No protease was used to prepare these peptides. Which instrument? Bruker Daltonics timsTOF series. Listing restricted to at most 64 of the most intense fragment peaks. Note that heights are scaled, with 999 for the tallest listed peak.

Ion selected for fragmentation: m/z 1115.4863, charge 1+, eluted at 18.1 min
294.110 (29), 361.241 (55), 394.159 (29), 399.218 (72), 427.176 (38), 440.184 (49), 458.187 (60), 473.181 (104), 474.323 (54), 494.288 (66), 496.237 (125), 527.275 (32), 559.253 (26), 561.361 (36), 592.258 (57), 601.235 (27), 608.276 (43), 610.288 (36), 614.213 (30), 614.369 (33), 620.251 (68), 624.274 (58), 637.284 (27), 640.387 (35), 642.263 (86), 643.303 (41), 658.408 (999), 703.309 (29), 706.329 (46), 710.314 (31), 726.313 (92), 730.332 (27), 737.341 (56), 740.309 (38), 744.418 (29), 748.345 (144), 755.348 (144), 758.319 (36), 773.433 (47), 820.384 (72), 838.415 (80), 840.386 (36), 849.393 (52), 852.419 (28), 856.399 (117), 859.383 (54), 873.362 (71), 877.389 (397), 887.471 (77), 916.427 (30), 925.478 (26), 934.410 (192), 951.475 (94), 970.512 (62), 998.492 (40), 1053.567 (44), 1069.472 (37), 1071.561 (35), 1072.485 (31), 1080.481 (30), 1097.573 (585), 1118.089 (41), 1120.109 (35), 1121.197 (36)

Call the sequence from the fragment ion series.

The precursor is at m/z 1115.4863, its charge is 1+, and its neutral mass is 1114.479 Da.

y ladder, read from the C-terminal end, beginning with water plus a proton (19.018):
y 496.237: +477.219 = a stretch that the mass alone does not identify
y 643.303: +147.066 = F
y 758.319: +115.016 = D
y 873.362: +115.043 = D
From the last y ion up to MH+: 242.12 = a gap that may be E + L/I, or K + N (this step gives no order)

Stepping through the b ions from the N-terminus, beginning from a proton (1.007):
b 473.181: +472.174 = a stretch that the mass alone does not identify
b 620.251: +147.070 = F
b 748.345: +128.094 = K
b 877.389: +129.044 = E
b 934.410: +57.021 = G
Taking water and the last b ion from MH+ leaves 163.07 = Y

Sequence with mass gaps: {242.12}DDFKEGY.

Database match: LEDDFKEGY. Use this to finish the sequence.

242.12 Da is LE, whose residues add up to 242.127.
Calculated mass 1114.482 Da; observed 1114.479 Da.

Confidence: confident, 99%
Fragment assignments: 496.237 -> y4 | 643.303 -> y5 | 758.319 -> y6 | 873.362 -> y7 | 473.181 -> b4 | 620.251 -> b5 | 748.345 -> b6 | 877.389 -> b7 | 934.410 -> b8 | 740.309 -> y6-H2O | 730.332 -> b6-H2O | 859.383 -> b7-H2O | 592.258 -> a5 | 849.393 -> a7
Probably mixed in: EVNDPSLTIK (1+), giving 361.241 -> y3 | 458.187 -> b4 | 474.323 -> y4 | 561.361 -> y5 | 642.263 -> b6 | 658.408 -> y6 | 755.348 -> b7 | 773.433 -> y7 | 856.399 -> b8 | 887.471 -> y8